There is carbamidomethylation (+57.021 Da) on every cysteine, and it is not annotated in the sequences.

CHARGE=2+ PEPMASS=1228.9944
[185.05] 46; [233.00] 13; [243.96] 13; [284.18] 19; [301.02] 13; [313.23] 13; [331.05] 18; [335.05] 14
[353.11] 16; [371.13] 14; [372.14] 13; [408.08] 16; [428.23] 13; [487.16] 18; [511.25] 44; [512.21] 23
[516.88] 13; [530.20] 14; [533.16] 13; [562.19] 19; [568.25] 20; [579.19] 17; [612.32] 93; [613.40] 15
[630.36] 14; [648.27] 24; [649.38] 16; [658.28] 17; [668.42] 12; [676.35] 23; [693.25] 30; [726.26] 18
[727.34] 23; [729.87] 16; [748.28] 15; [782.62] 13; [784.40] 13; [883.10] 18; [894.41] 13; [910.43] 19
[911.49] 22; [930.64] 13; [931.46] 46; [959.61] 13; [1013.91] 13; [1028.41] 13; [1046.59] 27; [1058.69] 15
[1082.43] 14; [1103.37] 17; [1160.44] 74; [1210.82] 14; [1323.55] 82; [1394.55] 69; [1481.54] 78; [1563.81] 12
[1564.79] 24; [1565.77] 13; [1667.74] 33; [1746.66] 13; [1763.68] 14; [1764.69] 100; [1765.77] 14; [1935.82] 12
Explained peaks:
ion	m/z
y1	185.05
y4	511.25
y5	612.32
y6	727.34
y7	784.40
y8	931.46
y9	1046.59
y10	1103.37
y11	1160.44
y12	1323.55
y13	1394.55
y14	1481.54
y15	1667.74
y16	1764.69
y16^2	883.10
y18	1935.82
b3	408.08
b5	579.19
b6	693.25
y9-H2O	1028.41
y16-H2O	1746.66
b5-NH3	562.19
b6-NH3	676.35
y5 M+1	613.40
y16 M+1	1765.77
Likeliest peptide: YDENGNPWSAYGGDFGDTPNDR[+10.0083] [99%]
PTMs: a heavy SILAC label on R22 | Elemental formula: C99[13C]6H139N25[15N]4O40 | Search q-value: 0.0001 | Order not shown by the fragments: Y1-E3, P19-D21

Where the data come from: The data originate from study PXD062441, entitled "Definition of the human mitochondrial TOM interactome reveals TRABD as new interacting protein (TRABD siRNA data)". Organism: Homo sapiens. Sample details: strain: HEK293 Flp-In T-REx; material: whole cell lysate; medium: SILAC DMEM high glucose with 10% dialyzed FBS; time: 72 h after siRNA transfection; silac mix: TRABD siRNA versus non-targeting siRNA. Peptides were generated by digestion with trypsin. Tandem mass spectra were obtained on Orbitrap Ascend by means of HCD fragmentation. Fragments were measured at unit resolution, so match them within 0.5 m/z.